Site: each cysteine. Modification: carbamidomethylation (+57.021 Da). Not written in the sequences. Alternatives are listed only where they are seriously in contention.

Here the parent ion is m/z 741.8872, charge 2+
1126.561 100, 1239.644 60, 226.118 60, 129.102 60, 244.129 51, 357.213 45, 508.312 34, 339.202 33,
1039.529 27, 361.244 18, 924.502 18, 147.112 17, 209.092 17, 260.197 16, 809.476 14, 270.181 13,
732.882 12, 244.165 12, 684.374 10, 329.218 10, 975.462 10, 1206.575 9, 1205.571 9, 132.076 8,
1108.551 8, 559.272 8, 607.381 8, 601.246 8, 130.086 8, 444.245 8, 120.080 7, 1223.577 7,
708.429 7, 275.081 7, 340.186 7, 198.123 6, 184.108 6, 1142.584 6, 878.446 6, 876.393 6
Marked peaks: y1 (147.112), y2 (260.197), y3 (361.244), y4 (508.312), y5 (607.381), y6 (708.429), y7 (809.476), y8 (924.502), y9 (1039.529), y10 (1126.561), y11 (1239.644), y12^2+ (684.374), b2 (244.129), b3 (357.213), b4 (444.245), b5 (559.272), b8 (876.393), b9 (975.462), b11 (1223.577), y1-H2O (129.102), y1-NH3 (130.086), y10-H2O (1108.551), b2-H2O (226.118), b3-H2O (339.202), b3-NH3 (340.186), b11-H2O (1205.571), a3 (329.218), precursor-H2O^2+ (732.882), imm F (120.080), b11-H2O 13C (1206.575)
Sequences that fit:
1. DKLSDDTTVFTIK (confidence 99%)
Mods: none
Formula: C65H107N15O24
Monoisotopic mass: 1481.7613 Da
Precursor error: -1.0 ppm
Backbone bonds with an ion: 12 of 12
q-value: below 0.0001
Residues whose order the peaks leave open: none

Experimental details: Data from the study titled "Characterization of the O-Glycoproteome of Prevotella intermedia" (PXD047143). The sample is from Prevotella intermedia ATCC 25611 = DSM 20706. Recorded for this sample: strain: ATCC 25611. Cleaved with trypsin. Acquisition instrument: Orbitrap Fusion Lumos.